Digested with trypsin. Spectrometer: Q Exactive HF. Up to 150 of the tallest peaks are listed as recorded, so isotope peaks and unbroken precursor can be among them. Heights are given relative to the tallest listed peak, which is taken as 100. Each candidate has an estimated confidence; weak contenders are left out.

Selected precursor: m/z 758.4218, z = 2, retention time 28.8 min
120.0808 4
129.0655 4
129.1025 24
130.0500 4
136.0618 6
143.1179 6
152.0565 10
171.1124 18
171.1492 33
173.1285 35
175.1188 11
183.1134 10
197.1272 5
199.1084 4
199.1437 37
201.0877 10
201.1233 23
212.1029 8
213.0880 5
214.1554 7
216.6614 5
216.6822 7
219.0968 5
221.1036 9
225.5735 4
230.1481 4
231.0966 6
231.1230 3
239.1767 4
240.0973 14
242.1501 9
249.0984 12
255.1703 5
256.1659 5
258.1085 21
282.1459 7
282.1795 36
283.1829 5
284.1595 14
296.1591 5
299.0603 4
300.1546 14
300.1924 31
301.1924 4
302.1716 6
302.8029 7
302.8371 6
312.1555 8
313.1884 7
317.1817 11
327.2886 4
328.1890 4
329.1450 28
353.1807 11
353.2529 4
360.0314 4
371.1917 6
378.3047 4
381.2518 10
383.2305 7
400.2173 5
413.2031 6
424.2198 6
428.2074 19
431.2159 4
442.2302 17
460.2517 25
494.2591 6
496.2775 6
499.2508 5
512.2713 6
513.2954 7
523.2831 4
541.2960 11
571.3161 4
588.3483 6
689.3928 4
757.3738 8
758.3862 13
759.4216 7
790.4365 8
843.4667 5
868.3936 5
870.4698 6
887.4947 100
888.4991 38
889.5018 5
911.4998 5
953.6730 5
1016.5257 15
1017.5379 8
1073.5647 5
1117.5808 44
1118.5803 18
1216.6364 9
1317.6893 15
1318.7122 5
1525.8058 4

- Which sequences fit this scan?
  VVTVTEPTTKPTSR
Conf.: near certain, 99%

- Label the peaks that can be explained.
  175.1188 y1, 460.2517 y4, 588.3483 y5, 689.3928 y6, 790.4365 y7, 887.4947 y8, 1016.5257 y9, 1117.5808 y10, 1216.6364 y11, 1317.6893 y12, 199.1437 b2, 300.1924 b3, 571.3161 y5-NH3, 870.4698 y8-NH3, 282.1795 b3-H2O, 381.2518 b4-H2O, 171.1492 a2, 282.1459 int. PTT-H2O, 284.1595 int. TVT-H2O, 300.1546 int. PTT, 302.1716 int. TVT, 431.2159 int. TVTE, 283.1829 b3-H2O M+1, 888.4991 y8 M+1, 889.5018 y8 M+2, 1017.5379 y9 M+1, 1118.5803 y10 M+1